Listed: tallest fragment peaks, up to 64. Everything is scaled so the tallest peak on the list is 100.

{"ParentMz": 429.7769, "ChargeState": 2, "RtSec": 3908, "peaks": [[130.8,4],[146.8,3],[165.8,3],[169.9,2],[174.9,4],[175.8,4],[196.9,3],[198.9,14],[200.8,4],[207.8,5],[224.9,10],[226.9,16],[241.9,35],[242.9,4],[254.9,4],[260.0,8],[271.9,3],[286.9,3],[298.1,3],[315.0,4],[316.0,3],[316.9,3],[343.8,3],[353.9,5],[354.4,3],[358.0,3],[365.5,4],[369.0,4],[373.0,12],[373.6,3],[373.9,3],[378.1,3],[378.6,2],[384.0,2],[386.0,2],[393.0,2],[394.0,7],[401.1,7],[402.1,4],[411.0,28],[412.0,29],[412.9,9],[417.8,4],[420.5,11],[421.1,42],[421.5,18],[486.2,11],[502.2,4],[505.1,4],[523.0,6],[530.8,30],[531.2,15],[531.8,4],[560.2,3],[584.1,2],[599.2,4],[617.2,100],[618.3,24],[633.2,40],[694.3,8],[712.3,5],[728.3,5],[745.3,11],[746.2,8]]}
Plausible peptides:
1. LQMLLLK - very strong
Modifications: none; Calculated monoisotopic mass: 857.5408 Da; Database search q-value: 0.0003; Measured neutral mass: 857.539 Da
Fragment assignments:
| m/z | ion |
|---|---|
| 224.9 | b2-NH3+ |
| 241.9 | b2+ |
| 260.0 | y2+ |
| 373.0 | b3+ |
| 421.1 | precursor-H2O++ |
| 486.2 | y4+ |
| 599.2 | b5+ |
| 617.2 | y5+ |
| 618.3 | y5+ iso1 |
| 694.3 | b6-H2O+ |
| 712.3 | b6+ |
| 745.3 | y6+ |

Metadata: The specimen is from Rhizobium cf. leguminosarum. Sample conditions: material: whole cell lysate; treatment: sulfoquinovose. Digestion enzyme: trypsin. Acquired on LTQ Orbitrap Elite with CID. Low-resolution MS/MS; allow 0.5 m/z on fragment masses.